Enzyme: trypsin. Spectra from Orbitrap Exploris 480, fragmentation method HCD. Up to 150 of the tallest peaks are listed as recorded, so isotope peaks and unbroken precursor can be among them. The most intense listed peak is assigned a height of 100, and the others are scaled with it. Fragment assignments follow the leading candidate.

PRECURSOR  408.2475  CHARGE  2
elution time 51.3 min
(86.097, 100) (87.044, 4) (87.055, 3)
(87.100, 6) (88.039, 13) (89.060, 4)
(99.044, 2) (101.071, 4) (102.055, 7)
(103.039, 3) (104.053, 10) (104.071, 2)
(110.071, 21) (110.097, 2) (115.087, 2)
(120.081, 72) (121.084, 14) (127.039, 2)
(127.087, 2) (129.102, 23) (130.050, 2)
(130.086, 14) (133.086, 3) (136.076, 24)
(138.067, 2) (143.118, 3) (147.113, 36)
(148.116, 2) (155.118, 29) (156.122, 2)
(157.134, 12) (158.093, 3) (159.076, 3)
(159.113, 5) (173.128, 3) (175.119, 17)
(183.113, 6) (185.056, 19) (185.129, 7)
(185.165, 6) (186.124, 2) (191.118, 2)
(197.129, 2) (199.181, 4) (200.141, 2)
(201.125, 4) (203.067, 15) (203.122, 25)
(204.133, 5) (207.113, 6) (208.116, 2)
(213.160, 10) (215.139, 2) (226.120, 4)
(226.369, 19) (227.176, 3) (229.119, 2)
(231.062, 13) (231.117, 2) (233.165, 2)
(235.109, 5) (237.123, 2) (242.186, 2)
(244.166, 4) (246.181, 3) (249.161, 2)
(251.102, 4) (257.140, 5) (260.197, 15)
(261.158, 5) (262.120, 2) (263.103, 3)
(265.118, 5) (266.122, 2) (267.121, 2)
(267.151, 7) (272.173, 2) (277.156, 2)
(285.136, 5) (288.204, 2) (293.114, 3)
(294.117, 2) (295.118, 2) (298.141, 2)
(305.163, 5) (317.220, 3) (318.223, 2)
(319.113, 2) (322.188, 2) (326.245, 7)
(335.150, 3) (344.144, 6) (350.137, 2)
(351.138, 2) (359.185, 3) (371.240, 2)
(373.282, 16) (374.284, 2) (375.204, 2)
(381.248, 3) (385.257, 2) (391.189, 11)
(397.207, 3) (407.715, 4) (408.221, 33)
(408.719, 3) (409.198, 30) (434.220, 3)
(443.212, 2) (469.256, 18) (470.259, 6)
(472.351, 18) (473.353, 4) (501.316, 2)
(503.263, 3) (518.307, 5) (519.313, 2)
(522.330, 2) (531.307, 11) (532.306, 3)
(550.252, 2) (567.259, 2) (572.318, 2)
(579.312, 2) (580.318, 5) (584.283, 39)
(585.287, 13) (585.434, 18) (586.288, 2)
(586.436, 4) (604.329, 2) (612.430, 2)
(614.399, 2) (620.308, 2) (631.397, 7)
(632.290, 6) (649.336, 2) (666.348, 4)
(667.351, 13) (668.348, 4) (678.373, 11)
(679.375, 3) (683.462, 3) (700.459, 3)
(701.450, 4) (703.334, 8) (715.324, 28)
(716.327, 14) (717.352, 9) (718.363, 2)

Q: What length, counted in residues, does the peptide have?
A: Length: 7 residues.

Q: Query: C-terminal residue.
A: Lysine (K)

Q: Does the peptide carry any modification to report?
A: No, there is none to report.

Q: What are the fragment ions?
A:
147.11 y1 +K
260.20 y2 +L
373.28 y3 +L
472.35 y4 +V
585.43 y5 +L
700.46 y6 +D
231.06 b2 +DD
344.14 b3 +L
443.21 b4 +V
129.10 y1-18
130.09 y1-17
242.19 y2-18
88.04 a1
203.07 a2
326.25 LVL internal
86.10 immonium L/I
87.10 immonium L/I isotope
148.12 y1 isotope
374.28 y3 isotope
473.35 y4 isotope
586.44 y5 isotope

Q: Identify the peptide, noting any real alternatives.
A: DDLVLLK
Match confidence: secure
Alternatives: none close

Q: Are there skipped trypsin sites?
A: Missed cleavages: none.